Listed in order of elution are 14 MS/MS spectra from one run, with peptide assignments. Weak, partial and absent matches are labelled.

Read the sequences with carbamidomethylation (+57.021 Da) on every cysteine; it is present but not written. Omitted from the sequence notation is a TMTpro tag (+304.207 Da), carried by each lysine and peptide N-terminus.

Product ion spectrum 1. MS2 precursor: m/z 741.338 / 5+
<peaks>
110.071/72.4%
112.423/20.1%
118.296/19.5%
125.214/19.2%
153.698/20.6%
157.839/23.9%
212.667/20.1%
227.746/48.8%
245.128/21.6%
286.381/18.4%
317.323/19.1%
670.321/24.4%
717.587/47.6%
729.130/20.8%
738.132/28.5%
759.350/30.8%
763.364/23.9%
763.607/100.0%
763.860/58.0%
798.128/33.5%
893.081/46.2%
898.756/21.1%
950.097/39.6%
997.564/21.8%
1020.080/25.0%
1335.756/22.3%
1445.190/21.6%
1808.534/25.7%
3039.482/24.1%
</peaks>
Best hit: no confident match

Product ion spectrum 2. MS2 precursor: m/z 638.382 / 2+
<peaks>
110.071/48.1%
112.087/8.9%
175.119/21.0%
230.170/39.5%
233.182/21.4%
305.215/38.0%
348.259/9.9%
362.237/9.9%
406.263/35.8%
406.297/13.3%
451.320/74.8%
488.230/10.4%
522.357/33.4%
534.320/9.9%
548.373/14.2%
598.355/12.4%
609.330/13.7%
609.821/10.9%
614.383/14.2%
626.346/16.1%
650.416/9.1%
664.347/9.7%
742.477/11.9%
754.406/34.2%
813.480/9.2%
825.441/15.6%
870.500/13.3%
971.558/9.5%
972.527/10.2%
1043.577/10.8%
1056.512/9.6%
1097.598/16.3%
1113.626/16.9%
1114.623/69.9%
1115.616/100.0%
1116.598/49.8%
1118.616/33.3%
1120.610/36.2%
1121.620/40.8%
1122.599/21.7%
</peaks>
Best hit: no confident match

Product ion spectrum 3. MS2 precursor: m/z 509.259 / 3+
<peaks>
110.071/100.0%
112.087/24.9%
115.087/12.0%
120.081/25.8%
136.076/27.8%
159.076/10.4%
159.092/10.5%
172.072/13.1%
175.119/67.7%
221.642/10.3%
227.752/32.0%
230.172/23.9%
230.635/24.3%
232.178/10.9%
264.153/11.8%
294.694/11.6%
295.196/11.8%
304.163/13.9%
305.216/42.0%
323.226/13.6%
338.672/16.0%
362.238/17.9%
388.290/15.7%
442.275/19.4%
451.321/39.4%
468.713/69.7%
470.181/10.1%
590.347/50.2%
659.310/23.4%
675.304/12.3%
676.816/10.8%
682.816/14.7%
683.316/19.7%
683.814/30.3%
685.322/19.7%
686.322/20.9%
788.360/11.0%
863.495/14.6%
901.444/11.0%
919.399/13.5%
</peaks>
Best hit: GLDMETDRER (0.90)
Explained intensity: 40%; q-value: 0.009; Protein: Helicase MOV-10 (MOV10, Q9HCE1); Residues: 25-34
Ion assignments: 468.713 = y7++, 175.119 = y1, 590.347 = b3, 305.216 = tag ion, 112.087 = Imm-R-NH3, 230.635 = y3++, 659.310 = y5-NH3, 362.238 = b1, 338.672 = y5++, 304.163 = y2, 919.399 = y7-NH3, 788.360 = y6-NH3

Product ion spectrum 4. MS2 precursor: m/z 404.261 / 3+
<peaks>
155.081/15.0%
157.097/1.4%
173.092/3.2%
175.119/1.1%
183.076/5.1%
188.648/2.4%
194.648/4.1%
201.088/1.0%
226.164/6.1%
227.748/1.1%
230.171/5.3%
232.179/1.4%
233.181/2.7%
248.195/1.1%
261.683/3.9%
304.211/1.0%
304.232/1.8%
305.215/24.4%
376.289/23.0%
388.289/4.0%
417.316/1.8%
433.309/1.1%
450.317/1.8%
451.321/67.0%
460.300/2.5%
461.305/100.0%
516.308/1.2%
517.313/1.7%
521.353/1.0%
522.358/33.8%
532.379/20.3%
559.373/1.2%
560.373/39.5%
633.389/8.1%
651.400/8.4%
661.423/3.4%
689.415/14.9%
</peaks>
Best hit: no confident match

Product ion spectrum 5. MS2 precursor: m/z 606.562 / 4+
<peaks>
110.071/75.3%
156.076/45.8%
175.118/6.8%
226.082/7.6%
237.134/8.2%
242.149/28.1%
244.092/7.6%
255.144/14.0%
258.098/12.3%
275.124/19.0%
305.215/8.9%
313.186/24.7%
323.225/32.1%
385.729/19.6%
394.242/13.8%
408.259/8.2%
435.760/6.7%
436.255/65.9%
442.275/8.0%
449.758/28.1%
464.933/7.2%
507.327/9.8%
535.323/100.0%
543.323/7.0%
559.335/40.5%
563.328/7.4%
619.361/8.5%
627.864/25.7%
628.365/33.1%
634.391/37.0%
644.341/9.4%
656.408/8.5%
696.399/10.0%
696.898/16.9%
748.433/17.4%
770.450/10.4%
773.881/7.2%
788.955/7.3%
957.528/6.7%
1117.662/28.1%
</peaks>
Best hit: unknown

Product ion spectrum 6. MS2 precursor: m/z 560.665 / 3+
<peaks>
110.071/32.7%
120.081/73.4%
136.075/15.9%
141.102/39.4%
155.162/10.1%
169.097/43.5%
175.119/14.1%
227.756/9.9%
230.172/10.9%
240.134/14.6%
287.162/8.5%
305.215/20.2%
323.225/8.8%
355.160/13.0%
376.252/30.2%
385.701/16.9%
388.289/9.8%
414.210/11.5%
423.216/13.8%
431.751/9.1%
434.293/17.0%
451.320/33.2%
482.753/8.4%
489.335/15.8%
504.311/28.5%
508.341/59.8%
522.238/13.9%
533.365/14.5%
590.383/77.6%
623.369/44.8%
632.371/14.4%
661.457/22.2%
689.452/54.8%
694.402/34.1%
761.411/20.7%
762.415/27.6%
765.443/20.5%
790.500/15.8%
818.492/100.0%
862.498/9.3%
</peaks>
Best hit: not identified

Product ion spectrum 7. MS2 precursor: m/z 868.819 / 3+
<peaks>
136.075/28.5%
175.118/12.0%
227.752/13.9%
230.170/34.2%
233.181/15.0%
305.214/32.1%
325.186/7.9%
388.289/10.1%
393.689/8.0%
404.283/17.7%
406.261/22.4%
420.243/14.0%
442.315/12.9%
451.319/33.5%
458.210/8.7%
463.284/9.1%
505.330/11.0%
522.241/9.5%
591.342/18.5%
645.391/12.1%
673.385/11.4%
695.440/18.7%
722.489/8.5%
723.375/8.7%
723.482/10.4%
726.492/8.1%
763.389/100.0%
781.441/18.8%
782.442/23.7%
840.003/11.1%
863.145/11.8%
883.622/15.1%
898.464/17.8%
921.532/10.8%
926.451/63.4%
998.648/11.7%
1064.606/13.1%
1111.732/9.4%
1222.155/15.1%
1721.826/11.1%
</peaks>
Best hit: not identified

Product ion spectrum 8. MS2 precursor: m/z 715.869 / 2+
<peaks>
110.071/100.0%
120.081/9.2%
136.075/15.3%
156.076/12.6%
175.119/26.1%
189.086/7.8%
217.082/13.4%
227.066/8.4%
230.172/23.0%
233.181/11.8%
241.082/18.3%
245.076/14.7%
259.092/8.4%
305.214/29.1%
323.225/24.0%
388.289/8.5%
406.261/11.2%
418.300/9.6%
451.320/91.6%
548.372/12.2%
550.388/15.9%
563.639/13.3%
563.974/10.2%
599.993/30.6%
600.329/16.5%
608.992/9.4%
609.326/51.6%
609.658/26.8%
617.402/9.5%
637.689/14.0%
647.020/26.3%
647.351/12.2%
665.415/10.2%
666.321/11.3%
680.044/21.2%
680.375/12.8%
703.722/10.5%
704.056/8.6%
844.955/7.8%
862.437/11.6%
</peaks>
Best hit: not identified

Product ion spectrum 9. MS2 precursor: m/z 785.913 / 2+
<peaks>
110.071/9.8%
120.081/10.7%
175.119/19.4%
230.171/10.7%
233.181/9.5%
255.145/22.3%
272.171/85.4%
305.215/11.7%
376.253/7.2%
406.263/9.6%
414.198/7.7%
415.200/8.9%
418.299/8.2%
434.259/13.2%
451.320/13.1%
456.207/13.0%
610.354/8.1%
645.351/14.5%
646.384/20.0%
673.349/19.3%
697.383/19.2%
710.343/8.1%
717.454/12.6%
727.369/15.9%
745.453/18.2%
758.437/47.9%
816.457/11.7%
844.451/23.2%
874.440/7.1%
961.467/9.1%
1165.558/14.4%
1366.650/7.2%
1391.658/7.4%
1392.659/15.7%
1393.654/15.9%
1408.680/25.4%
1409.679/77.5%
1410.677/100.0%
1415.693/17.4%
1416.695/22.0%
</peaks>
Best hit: unassigned

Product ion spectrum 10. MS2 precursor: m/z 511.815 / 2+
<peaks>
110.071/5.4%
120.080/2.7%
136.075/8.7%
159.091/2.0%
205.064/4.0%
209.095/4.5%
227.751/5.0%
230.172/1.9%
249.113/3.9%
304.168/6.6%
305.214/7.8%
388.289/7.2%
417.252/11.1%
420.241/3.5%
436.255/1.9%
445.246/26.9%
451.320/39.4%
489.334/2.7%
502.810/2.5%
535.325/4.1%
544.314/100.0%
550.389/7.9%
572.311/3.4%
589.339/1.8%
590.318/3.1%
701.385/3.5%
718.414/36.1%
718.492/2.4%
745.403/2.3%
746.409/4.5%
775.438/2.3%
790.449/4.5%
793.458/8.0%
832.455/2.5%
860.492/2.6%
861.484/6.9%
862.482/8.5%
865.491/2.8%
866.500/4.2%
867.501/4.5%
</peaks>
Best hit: not identified

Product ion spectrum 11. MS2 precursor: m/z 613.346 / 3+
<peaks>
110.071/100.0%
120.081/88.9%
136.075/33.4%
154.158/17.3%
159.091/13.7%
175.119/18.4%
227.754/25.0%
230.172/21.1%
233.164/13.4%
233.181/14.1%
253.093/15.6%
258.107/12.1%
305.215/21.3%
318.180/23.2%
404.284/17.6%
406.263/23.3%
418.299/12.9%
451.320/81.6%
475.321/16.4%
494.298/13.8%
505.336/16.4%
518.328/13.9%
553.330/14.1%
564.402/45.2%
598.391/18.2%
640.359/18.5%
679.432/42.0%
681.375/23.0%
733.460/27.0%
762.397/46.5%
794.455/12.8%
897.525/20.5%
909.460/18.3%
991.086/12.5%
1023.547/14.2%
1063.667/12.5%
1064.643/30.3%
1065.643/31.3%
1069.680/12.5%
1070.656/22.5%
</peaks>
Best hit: unknown

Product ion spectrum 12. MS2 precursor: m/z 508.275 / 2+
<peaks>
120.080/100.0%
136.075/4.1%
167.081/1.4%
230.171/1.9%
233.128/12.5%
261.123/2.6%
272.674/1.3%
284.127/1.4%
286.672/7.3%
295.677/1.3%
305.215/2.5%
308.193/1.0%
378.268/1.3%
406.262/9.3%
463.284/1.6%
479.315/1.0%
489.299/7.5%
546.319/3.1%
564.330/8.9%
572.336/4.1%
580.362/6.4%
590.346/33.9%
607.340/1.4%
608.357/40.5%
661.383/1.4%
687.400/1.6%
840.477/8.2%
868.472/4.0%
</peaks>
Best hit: unknown

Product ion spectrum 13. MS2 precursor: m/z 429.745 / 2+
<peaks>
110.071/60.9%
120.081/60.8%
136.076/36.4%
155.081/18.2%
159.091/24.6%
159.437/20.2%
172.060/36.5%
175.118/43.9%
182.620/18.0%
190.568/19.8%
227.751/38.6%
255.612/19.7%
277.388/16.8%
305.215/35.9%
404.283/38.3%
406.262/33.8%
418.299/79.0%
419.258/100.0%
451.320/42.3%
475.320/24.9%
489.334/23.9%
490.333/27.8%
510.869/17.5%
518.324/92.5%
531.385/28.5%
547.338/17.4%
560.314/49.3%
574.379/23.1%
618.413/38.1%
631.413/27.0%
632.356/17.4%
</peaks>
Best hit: no peptide assigned

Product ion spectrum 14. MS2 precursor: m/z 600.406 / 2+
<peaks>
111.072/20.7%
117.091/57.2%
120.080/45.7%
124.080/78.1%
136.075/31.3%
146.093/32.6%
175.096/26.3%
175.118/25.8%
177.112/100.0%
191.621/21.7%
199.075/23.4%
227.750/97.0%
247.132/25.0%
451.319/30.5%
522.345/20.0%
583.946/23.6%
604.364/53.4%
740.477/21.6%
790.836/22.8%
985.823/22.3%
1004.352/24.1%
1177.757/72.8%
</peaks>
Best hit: unknown

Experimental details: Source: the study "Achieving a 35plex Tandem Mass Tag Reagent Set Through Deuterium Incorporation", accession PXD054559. Taxon: Homo sapiens. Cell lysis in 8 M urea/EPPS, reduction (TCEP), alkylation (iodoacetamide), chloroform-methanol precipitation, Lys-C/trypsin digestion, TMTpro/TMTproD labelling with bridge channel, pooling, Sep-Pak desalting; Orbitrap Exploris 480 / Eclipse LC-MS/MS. Protein digestion was performed with trypsin. How were the ions fragmented? By HCD.